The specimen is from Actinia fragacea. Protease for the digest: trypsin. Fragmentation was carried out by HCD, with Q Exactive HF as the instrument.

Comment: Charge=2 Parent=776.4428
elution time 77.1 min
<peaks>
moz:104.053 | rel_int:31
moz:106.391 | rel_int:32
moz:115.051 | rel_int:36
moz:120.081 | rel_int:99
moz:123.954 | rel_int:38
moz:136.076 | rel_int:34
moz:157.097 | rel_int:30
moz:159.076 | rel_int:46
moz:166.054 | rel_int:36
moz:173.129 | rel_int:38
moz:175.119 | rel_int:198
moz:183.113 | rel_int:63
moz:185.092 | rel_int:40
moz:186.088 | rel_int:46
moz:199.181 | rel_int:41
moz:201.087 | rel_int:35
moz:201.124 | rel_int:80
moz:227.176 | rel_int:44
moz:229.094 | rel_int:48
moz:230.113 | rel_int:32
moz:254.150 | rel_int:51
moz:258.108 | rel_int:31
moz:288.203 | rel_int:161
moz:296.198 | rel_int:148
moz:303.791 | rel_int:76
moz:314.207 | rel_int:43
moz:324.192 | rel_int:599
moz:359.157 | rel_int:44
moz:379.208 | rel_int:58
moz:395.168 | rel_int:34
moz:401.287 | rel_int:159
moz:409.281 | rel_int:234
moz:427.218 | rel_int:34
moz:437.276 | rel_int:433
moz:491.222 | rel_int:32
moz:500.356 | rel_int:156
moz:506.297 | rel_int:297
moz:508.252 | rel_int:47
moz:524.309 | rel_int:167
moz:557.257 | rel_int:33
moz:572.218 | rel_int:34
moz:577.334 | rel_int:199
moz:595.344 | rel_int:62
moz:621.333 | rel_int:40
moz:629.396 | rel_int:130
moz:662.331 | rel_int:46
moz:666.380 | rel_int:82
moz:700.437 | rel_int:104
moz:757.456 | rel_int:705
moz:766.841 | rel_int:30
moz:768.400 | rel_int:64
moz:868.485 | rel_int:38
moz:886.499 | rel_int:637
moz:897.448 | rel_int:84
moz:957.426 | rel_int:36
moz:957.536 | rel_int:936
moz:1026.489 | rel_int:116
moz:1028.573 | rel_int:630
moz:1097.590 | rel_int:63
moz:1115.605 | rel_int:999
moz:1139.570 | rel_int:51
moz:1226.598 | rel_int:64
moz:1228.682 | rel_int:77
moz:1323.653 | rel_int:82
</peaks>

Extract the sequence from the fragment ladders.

The precursor's neutral mass is 1550.871 Da, given m/z 776.4428 and charge 2+.

y ladder from the C-terminus, baseline water + proton = 19.018:
y1 175.119: +156.101 = R
y2 288.203: +113.084 = L/I
y3 401.287: +113.084 = L/I
y4 500.356: +99.069 = V
y5 629.396: +129.040 = E
y6 700.437: +71.041 = A
y7 757.456: +57.019 = G
y8 886.499: +129.043 = E
y9 957.536: +71.037 = A
y10 1028.573: +71.037 = A
y11 1115.605: +87.032 = S
y12 1228.682: +113.077 = L/I
Gap from the last y ion to MH+: 323.20 = a gap (residues unknown)

b series | from N-terminus | start H+ (1.007):
b? 324.192: +323.185 = a gap (residues unknown)
b? 437.276: +113.084 = L/I
b? 524.309: +87.033 = S
b? 595.344: +71.035 = A
b? 666.380: +71.036 = A

These singly charged ions give only part of the sequence: [323.185 Da]LSAAEGAEVLLR. L = Leu or Ile.

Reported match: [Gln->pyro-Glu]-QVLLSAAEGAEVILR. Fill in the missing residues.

[Gln->pyro-Glu]-QVL accounts for the 323.185 gap (calc. 323.185).
The peptide's calculated mass is 1550.867 Da.

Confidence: 99%
Fragment annotation: 159.08 = int(SA), 173.13 = int(LS-CO), 175.12 = y_1, 183.11 = a_2, 199.18 = int(LL-CO), 201.09 = int(AE), 201.12 = int(LS), 227.18 = int(LL), 230.11 = int(SAA), 258.11 = int(AEG), 288.20 = y_2, 296.20 = a_3, 314.21 = int(LLS), 324.19 = b_3, 359.16 = int(SAAE), 401.29 = y_3, 409.28 = a_4, 437.28 = b_4, 500.36 = y_4, 506.30 = b_5-H2O, 524.31 = b_5, 577.33 = b_6-H2O, 595.34 = b_6, 629.40 = y_5, 666.38 = b_7, 700.44 = y_6, 757.46 = y_7, 868.49 = y_8-H2O, 886.50 = y_8, 957.54 = y_9, 1028.57 = y_10, 1097.59 = y_11-H2O, 1115.61 = y_11, 1228.68 = y_12